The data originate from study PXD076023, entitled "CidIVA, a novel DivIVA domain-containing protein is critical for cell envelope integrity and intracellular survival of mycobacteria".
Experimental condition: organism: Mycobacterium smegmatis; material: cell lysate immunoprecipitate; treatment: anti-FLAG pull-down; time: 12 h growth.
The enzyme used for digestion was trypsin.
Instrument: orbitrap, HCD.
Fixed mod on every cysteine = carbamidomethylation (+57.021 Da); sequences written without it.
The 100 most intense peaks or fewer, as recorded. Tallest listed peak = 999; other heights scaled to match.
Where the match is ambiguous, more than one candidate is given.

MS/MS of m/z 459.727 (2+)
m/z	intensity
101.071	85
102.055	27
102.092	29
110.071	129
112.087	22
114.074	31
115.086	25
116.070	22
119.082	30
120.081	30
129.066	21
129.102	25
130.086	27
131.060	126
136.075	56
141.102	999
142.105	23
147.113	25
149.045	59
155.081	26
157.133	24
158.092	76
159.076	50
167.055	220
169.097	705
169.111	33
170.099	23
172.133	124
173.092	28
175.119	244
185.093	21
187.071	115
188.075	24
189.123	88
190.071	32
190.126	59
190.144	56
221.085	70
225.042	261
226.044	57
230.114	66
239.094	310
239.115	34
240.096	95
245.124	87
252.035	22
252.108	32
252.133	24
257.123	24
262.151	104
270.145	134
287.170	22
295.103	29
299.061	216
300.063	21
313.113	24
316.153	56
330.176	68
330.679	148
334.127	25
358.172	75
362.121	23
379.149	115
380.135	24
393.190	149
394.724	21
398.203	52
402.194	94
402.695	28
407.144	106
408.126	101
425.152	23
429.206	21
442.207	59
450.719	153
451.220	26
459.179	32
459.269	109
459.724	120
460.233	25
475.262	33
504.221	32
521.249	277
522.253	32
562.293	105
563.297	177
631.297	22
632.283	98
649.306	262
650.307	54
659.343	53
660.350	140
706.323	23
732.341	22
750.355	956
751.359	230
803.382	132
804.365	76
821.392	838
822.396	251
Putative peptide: PATQQMSR
P(correct): 99%
Modified residues: none
Elemental formula: C36H63N13O13S
Matched intensity: 62%
Measured neutral mass: 917.439 Da
Order taken from the database: none
Marked peaks: y1 +R 175.119, y2 +S 262.151, y3 +M 393.190, y4 +Q 521.249, y5 +Q 649.306, y6 +T 750.355, y7 +A 821.392, b2 +PA 169.097, b3 +T 270.145, b4 +Q 398.203, y1-NH3 158.092, y2-NH3 245.124, y4-NH3 504.221, y5-H2O 631.297, y5-NH3 632.283, y5-H2O++ 316.153, y6-H2O 732.341, y7-H2O 803.382, y7-NH3 804.365, y7-H2O++ 402.194, b3-H2O 252.133, a2 141.102, precursor-H2O++ 450.719, precursor++ 459.724, internal AT-H2O 155.081, internal AT 173.092, internal TQ 230.114, internal QQ 257.123, internal TQQ 358.172, internal ATQQ 429.206, imm Q 101.071, imm R-NH3 112.087, a2 13C 142.105, b2 13C 170.099, y7-H2O++ 13C 402.695, precursor-H2O++ 13C 451.220, y4 13C 522.253, y5 13C 650.307, y6 13C 751.359, y7 13C 822.396